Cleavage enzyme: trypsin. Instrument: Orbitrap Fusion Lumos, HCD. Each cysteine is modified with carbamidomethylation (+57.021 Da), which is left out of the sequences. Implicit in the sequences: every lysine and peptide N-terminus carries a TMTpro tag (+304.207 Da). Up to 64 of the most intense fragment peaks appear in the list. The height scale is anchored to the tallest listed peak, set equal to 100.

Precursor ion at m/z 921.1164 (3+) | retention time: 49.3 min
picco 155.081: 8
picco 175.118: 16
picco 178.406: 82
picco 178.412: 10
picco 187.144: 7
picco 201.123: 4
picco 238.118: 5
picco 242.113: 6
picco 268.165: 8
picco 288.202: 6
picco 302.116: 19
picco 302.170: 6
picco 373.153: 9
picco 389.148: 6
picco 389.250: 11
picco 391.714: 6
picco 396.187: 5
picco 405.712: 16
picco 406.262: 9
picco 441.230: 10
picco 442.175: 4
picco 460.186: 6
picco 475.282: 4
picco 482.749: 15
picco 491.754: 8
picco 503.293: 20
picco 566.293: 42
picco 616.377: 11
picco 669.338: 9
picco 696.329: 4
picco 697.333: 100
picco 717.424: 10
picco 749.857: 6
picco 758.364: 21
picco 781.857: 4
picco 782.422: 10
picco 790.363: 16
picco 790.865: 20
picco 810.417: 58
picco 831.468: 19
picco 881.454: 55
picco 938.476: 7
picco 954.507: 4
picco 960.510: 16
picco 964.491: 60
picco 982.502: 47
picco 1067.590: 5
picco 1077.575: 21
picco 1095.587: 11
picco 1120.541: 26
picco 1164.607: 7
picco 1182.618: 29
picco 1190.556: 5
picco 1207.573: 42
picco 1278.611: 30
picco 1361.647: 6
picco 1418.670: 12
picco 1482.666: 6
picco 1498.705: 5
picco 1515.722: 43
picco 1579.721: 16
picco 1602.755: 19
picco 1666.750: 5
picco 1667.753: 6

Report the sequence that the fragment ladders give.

The precursor appears at m/z 921.1164 with charge 3+; its neutral mass is 2760.327 Da.

Beginning at water plus a proton (19.018), read the y ions from the C-terminus:
y1 175.118: +156.100 = R
y2 288.202: +113.084 = L/I
y3 389.250: +101.048 = T
y4 503.293: +114.043 = N
y5 616.377: +113.084 = L/I
y6 717.424: +101.047 = T
y7 831.468: +114.044 = N
y8 960.510: +129.042 = E
y9 1120.541: +160.031 = C(+57.02)
y10 1207.573: +87.032 = S
y11 1278.611: +71.038 = A
y13 1482.666: +204.055 = maybe G + M(+15.99); order not shown
y14 1579.721: +97.055 = P
y15 1666.750: +87.029 = S
Remaining mass between the last y ion and MH+: 1094.58 = an unassigned stretch

The b series goes from the N-terminus, and its starting value is a proton (1.007):
b1 406.262: +405.255 = T with the terminal +304.21
b2 566.293: +160.031 = C(+57.02)
b3 697.333: +131.040 = M
b4 810.417: +113.084 = L/I
b5 881.454: +71.037 = A
b6 982.502: +101.048 = T
b7 1095.587: +113.085 = L/I
b8 1182.618: +87.031 = S

Reading, N- to C-terminus: TCMLATLSP<gap 204.055>ASCENTLNTLR (unresolved stretches are given as masses). I and L are not distinguished.

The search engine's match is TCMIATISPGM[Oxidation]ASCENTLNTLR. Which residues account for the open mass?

- GM[Oxidation]: calculated 204.057, observed 204.055
Its calculated mass is 2760.324 Da, and the precursor gives 2760.327.

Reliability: firm, 99%
What each peak is: 155.08 -> internal PG, 175.12 -> y1, 201.12 -> internal IS, 242.11 -> internal SPG, 288.20 -> y2, 302.12 -> internal PGM[Oxidation], 302.17 -> internal TIS, 373.15 -> internal PGM[Oxidation]A, 389.15 -> internal SPGM[Oxidation], 389.25 -> y3, 406.26 -> b1, 460.19 -> internal PGM[Oxidation]AS, 503.29 -> y4, 566.29 -> b2, 616.38 -> y5, 669.34 -> a3, 697.33 -> b3, 717.42 -> y6, 758.36 -> y14-CH4SO++, 781.86 -> y14-NH3++, 782.42 -> a4, 790.36 -> y14++, 790.87 -> y14++ isotope, 810.42 -> b4, 831.47 -> y7, 881.45 -> b5, 954.51 -> a6, 960.51 -> y8, 964.49 -> b6-H2O, 982.50 -> b6, 1067.59 -> a7, 1077.58 -> b7-H2O, 1095.59 -> b7, 1120.54 -> y9, 1164.61 -> b8-H2O, 1182.62 -> b8, 1190.56 -> y10-NH3, 1207.57 -> y10, 1278.61 -> y11, 1361.65 -> y12-CH4SO, 1418.67 -> y13-CH4SO, 1482.67 -> y13, 1515.72 -> y14-CH4SO, 1579.72 -> y14, 1602.76 -> y15-CH4SO, 1666.75 -> y15, 1667.75 -> y15 isotope